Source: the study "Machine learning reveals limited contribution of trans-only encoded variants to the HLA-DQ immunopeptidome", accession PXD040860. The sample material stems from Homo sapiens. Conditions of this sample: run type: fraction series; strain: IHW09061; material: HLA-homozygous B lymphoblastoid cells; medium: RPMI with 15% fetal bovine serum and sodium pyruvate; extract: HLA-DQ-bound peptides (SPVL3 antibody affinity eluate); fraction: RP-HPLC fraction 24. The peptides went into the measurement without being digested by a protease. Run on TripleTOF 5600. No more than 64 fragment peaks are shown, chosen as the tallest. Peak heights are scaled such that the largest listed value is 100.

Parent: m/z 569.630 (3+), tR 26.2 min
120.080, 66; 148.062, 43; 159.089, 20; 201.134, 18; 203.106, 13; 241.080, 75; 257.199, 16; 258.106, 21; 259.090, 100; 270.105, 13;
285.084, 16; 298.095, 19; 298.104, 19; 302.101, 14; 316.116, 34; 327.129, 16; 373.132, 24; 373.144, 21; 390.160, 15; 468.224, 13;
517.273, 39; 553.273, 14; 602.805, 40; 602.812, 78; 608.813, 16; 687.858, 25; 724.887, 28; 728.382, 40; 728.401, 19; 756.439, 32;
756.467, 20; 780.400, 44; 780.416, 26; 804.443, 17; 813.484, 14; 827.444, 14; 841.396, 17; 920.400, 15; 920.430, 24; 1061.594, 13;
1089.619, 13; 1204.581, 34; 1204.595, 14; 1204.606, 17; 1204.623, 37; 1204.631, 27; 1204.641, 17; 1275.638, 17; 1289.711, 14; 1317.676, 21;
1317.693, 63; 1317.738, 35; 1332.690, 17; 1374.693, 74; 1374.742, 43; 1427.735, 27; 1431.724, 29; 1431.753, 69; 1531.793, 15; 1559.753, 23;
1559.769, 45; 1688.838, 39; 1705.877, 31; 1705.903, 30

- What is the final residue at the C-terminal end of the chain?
  Glutamate, written E.

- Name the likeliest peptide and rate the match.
  VGKARLMFWDLGGQE 0.99

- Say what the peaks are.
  [(120.080, "imm F"), (148.062, "y1+"), (159.089, "imm W"), (257.199, "a3+"), (258.106, "y2-H2O+"), (259.090, "y2-NH3+"), (316.116, "y3-NH3+"), (373.132, "y4-NH3+"), (390.160, "y4+"), (602.812, "b10++"), (687.858, "b12++"), (756.467, "b7+"), (780.416, "b14++"), (1089.619, "b9+"), (1204.631, "b10+"), (1317.693, "b11+"), (1374.742, "b12+"), (1431.753, "b13+")]

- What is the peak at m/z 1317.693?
  What appears at m/z 1317.693 is b11+, namely the first 11 residues (VGKARLMFWDL), charge 1+.

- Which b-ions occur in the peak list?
  b7, b9, b10, b11, b12, b13 and b14.

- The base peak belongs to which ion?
  What appears at m/z 259.090 is y2-NH3+, namely the last 2 residues (QE), charge 1+ after loss of ammonia.

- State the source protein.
  ADP-ribosylation factor-related protein 1 (ARFRP1, Q13795), residues 66 to 80.